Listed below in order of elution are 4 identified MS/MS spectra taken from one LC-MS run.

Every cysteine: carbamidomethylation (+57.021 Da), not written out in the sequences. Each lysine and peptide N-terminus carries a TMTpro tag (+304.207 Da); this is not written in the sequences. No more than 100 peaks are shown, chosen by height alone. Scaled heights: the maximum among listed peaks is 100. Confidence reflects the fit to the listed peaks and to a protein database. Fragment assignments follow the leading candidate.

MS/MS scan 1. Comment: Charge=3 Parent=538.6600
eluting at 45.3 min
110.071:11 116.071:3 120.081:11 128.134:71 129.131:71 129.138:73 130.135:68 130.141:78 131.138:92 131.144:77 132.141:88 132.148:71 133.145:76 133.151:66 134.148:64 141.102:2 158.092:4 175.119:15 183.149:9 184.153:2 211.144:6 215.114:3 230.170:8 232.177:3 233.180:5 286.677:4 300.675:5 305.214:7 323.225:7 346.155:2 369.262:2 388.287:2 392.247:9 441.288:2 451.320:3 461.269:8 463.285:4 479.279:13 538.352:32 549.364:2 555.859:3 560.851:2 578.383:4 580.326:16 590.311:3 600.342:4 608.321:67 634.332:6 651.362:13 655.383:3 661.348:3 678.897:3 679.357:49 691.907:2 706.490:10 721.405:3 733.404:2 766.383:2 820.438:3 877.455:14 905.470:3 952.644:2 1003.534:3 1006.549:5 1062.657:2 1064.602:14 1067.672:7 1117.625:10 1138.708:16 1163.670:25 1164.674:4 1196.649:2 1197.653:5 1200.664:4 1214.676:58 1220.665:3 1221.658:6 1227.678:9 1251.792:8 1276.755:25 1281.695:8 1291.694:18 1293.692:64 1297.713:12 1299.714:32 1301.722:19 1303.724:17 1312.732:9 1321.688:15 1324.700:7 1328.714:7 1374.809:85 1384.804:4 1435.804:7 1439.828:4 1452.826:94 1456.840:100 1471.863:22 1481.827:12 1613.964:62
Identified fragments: reporter ion = 128.134, reporter ion = 129.131, reporter ion = 129.138, reporter ion = 130.135, reporter ion = 130.141, reporter ion = 131.138, reporter ion = 131.144, reporter ion = 132.141, reporter ion = 132.148, reporter ion = 133.145, reporter ion = 133.151, reporter ion = 134.148, y1-NH3 = 158.092, y1 = 175.119, y2-NH3 = 215.114, whole tag = 305.214, y3-NH3 = 346.155, b1 2+ = 369.262, b3 2+ = 441.288, b6-H2O 2+ = 560.851, y6 = 634.332, y7 = 733.404, y8 = 820.438, y9 = 877.455, b5 = 1067.672, b6 = 1138.708, b7 = 1251.792, prec = 1613.964
Rank 1: KGSVSALMGR
Match confidence: highly likely
Formula: C57[13C]14H126N16[15N]4O19S | Bonds covered: 8 of 9 | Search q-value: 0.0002 | Measured neutral mass: 1612.958 Da

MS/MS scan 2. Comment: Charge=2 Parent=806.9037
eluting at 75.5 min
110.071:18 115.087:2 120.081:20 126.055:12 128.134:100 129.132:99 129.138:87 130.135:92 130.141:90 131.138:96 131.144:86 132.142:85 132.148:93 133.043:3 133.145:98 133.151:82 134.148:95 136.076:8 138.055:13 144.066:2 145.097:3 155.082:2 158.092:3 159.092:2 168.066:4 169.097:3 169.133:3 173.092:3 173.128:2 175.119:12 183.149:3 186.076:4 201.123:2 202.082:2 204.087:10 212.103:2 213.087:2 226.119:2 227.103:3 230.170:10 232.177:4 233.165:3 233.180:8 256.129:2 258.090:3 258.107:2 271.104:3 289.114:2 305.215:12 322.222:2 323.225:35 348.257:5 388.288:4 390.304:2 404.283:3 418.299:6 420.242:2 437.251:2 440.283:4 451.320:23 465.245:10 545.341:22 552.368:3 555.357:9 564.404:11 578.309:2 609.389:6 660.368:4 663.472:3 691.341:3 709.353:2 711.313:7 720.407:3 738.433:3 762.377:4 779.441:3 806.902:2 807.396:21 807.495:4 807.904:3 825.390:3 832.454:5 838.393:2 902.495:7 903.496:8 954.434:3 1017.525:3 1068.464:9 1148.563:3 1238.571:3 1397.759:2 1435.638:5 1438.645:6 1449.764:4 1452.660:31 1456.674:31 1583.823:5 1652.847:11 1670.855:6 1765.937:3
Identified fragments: reporter ion = 128.134, reporter ion = 129.132, reporter ion = 129.138, reporter ion = 130.135, reporter ion = 130.141, reporter ion = 131.138, reporter ion = 131.144, reporter ion = 132.142, reporter ion = 132.148, imm C(cam) = 133.043, reporter ion = 133.145, reporter ion = 133.151, reporter ion = 134.148, y1-NH3 = 158.092, y1 = 175.119, whole tag = 305.215, a1 = 437.251, b1 = 465.245, y5 = 545.341, y6 = 660.368, b3 = 711.313, prec 2+ = 806.902, y8 = 902.495, y9 = 1017.525, b6 = 1068.464, y10 = 1148.563, b8 = 1238.571
Rank 1: CMDLEDLGLSR
Match confidence: almost certain
Formula: C60[13C]7H114N16[15N]2O23S2 | Bonds covered: 7 of 10 | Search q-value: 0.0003 | Measured neutral mass: 1611.793 Da

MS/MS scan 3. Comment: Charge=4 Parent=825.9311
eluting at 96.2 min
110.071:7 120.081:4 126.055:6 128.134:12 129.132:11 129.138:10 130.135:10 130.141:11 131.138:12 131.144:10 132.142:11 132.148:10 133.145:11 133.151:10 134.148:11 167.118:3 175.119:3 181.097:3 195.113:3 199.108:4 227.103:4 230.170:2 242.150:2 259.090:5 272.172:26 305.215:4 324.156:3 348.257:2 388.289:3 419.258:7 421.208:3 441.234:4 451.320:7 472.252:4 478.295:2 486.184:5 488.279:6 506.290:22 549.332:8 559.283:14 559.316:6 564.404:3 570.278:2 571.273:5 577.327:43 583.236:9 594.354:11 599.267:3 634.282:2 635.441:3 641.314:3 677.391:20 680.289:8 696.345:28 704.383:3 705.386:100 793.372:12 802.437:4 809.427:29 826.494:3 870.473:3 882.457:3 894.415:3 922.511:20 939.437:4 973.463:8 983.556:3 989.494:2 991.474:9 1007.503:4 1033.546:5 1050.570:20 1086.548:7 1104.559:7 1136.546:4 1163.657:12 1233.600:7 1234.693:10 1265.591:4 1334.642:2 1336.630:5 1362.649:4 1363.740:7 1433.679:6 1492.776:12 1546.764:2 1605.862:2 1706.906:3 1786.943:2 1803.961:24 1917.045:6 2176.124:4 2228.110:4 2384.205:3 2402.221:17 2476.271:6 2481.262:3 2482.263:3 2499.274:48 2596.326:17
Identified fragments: imm H = 110.071, reporter ion = 128.134, reporter ion = 129.132, reporter ion = 129.138, reporter ion = 130.135, reporter ion = 130.141, reporter ion = 131.138, reporter ion = 131.144, reporter ion = 132.142, reporter ion = 132.148, reporter ion = 133.145, reporter ion = 133.151, reporter ion = 134.148, internal-PP-CO = 167.118, y1 = 175.119, internal-PT-H2O = 181.097, internal-PP = 195.113, internal-PT = 199.108, internal-PE = 227.103, internal-LQ = 242.150, y2 = 272.172, whole tag = 305.215, internal-PPE = 324.156, b1 = 419.258, internal-PPPE = 421.208, internal-PTIE = 441.234, y4 = 472.252, a2 = 478.295, internal-PESGD = 486.184, b2-H2O = 488.279, b2 = 506.290, a3 = 549.332, y5 = 559.283, b3-H2O = 559.316, internal-PTIEE = 570.278, b3 = 577.327, internal-PPESGD = 583.236, internal-PESGDL = 599.267, internal-PTIEEA = 641.314, a4 = 677.391, y6 = 696.345, b4 = 705.386, b5 = 802.437, y7 = 809.427, b6-NH3 = 882.457, y8 = 922.511, y9-NH3 = 1033.546, y9 = 1050.570, y10 = 1163.657, y11 = 1234.693, y12 = 1363.740, y13 = 1492.776, y14 = 1605.862, y15 = 1706.906, y16-NH3 = 1786.943, y16 = 1803.961, y17 = 1917.045, y20 = 2176.124, y22-H2O = 2384.205, y22 = 2402.221, y23-H2O = 2481.262, y23-H2O isotope = 2482.263, y23 = 2499.274, y24 = 2596.326
Rank 1: NSAQPPPESGDLPTIEEALQIIHSAEPR
Match confidence: almost certain
Formula: C137[13C]7H231N37[15N]2O49 | Bonds covered: 23 of 27 | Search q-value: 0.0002 | Measured neutral mass: 3299.695 Da

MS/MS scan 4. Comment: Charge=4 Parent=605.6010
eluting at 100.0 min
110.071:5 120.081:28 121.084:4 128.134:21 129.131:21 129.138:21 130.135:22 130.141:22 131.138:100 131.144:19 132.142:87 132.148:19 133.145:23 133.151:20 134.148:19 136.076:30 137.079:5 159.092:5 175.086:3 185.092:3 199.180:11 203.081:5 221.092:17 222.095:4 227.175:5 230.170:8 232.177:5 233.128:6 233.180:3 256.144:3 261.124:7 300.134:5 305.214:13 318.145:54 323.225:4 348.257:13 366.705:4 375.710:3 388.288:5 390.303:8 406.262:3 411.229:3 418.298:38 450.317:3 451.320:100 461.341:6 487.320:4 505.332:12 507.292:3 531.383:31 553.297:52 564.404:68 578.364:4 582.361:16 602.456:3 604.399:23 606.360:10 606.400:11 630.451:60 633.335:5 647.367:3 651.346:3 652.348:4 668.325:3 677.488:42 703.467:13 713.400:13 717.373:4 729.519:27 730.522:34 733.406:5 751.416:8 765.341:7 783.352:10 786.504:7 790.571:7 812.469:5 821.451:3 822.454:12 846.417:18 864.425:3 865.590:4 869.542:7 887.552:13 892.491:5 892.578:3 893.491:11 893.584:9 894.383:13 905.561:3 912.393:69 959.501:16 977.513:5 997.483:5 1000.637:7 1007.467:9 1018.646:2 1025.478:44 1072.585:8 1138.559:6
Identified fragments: reporter ion = 128.134, reporter ion = 129.131, reporter ion = 129.138, reporter ion = 130.135, reporter ion = 130.141, reporter ion = 131.138, reporter ion = 131.144, reporter ion = 132.142, reporter ion = 132.148, reporter ion = 133.145, reporter ion = 133.151, reporter ion = 134.148, imm Y = 136.076, imm Y isotope = 137.079, whole tag = 305.214, b1 = 406.262, y1 = 451.320, b2-H2O = 487.320, b2 = 505.332, y2 = 582.361, b4 = 703.467, y3 = 713.400, b5-H2O = 786.504, y4 = 812.469, b6-H2O = 887.552, b6 = 905.561, b7-H2O = 1000.637, b7 = 1018.646, y6 = 1072.585
Rank 1: TVVVTTILESPYVMMK
Match confidence: almost certain
Formula: C98[13C]14H189N19[15N]4O30S2 | Bonds covered: 10 of 15 | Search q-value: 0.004 | Measured neutral mass: 2418.375 Da

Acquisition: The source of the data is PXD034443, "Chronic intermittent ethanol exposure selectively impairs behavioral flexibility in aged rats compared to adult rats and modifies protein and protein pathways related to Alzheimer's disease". This sample is of Rattus norvegicus origin. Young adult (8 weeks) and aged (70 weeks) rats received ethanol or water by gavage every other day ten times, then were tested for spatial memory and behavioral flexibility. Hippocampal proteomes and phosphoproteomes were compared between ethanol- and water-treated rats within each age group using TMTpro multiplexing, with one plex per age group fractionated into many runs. Sample details: material: hippocampus; time: aged (70 weeks old at start); tmt mix: ethanol gavage and water gavage rats; fraction: 20. Digested with trypsin. These spectra were measured on Q Exactive HF.